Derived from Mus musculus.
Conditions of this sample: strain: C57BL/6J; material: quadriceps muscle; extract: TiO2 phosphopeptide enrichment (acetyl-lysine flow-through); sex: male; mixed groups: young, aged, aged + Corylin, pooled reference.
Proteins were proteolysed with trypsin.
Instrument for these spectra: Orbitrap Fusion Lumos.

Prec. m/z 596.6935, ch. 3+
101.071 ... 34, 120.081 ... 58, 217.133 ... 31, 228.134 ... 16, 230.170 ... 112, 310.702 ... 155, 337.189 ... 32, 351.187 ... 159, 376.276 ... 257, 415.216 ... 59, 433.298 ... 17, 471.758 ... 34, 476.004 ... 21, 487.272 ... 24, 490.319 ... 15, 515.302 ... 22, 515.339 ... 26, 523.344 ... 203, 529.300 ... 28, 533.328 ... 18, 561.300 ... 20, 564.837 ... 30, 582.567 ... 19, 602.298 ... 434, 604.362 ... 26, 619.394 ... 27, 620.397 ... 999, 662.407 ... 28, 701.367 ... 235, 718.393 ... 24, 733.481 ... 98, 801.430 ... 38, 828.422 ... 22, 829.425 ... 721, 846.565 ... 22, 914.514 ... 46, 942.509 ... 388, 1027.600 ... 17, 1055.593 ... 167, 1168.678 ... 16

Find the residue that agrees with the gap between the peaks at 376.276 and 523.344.
Gap of 147.068 observed, consistent with residue mass 147.068 for phenylalanine (F).

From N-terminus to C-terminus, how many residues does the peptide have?
Residue count: 12.

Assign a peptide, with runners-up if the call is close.
[+229.1629]-AGEDVQLLIPFK[+229.1629]
Confidence: 99%
Other candidates: nothing close

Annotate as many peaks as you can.
101.071 = imm Q | 120.081 = imm F | 228.134 = int VQ | 230.170 = intact tag | 310.702 = y3++ | 376.276 = y1 | 487.272 = b3 | 523.344 = y2 | 602.298 = b4 | 620.397 = y3 | 701.367 = b5 | 733.481 = y4 | 801.430 = a6 | 829.425 = b6 | 846.565 = y5 | 914.514 = a7 | 942.509 = b7 | 1027.600 = a8 | 1055.593 = b8 | 1168.678 = b9